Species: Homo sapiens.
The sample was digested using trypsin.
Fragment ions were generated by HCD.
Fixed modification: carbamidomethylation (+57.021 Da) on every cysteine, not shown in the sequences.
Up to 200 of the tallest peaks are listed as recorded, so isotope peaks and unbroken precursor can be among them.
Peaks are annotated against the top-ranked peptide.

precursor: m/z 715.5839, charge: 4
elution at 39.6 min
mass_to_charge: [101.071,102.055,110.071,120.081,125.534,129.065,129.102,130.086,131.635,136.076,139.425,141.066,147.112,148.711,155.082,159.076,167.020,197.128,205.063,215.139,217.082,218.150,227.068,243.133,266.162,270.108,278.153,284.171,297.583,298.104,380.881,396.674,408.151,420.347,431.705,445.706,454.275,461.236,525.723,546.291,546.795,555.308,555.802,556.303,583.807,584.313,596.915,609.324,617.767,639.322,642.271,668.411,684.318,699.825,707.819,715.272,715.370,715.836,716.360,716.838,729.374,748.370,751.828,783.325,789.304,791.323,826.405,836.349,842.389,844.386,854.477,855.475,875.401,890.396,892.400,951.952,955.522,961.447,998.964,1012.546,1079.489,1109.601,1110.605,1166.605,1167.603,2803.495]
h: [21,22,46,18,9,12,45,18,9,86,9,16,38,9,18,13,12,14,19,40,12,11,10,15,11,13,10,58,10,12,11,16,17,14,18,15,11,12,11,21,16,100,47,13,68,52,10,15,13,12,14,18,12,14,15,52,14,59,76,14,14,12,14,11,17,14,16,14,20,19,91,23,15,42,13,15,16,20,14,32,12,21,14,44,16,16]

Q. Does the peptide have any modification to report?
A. Yes. Reportable: oxidation on M1.

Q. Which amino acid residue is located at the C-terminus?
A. K, that is, lysine.

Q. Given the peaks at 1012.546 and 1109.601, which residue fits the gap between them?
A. The peaks are 97.055 apart, matching proline (P) with residue mass 97.053.

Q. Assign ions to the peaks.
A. 101.071 Q immonium, 102.055 E immonium, 110.071 H immonium, 129.102 y1-H2O, 130.086 y1-NH3, 141.066 b2-CH4SO, 147.112 y1, 155.082 int GP, 159.076 int TG, 197.128 int LT-H2O, 205.063 b2, 215.139 int LT, 217.082 int DT, 243.133 int EL, 266.162 y2-H2O, 270.108 b3-CH4SO, 284.171 y2, 445.706 b8^2, 454.275 y4, 546.291 y11-H2O^2, 546.795 y11-H2O^2 13C, 555.308 y11^2, 583.807 y12^2, 584.313 y12^2 13C, 617.767 b12^2, 639.322 y13-NH3^2, 668.411 y6, 783.325 b15^2, 791.323 b7, 826.405 b8-CH4SO, 854.477 y8, 855.475 y8 13C, 890.396 b8, 955.522 y9, 961.447 b9, 1012.546 y10, 1109.601 y11, 1110.605 y11 13C, 1166.605 y12, 1167.603 y12 13C

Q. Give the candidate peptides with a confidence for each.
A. M[Oxidation]GEETRAVADTGSEDQGPGTGELTAVHK
Certainty: 99%

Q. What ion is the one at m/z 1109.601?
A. What appears at m/z 1109.601 is y11, namely the last 11 residues (PGTGELTAVHK), charge 1+.

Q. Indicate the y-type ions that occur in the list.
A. y1, y2, y4, y6, y8, y9, y10, y11 and y12.

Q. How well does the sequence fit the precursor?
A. Taking 715.5820 as the calculated m/z, the error equals +2.7 ppm.